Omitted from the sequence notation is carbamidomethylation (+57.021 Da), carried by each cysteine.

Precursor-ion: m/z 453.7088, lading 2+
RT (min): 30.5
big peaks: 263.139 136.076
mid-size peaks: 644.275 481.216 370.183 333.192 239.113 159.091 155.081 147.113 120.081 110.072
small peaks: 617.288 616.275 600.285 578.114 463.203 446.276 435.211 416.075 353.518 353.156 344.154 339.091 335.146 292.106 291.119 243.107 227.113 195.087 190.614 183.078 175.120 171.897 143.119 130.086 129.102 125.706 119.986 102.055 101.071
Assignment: HTNQYPF
Probability correct: 75%
Observed mass: 905.403 Da
Ions assigned: imm(Q) (101.071); imm(H) (110.072); imm(F) (120.081); imm(Y) (136.076); b2 (239.113); NQ internal (243.107); y2 (263.139); b3-H2O (335.146); TNQ internal (344.154); b3 (353.156); b4-H2O (463.203); b4 (481.216); b5 (644.275)

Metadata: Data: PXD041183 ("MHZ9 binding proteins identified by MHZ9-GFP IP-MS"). Species of origin: Oryza sativa. Conditions of this sample: material: etiolated seedlings; treatment: ethylene; dose: 10 μL/L; time: 8 h ethylene, 2-day-old seedlings; extract: GFP-Trap immunoprecipitation. The sample was digested using trypsin. Recorded on Q Exactive.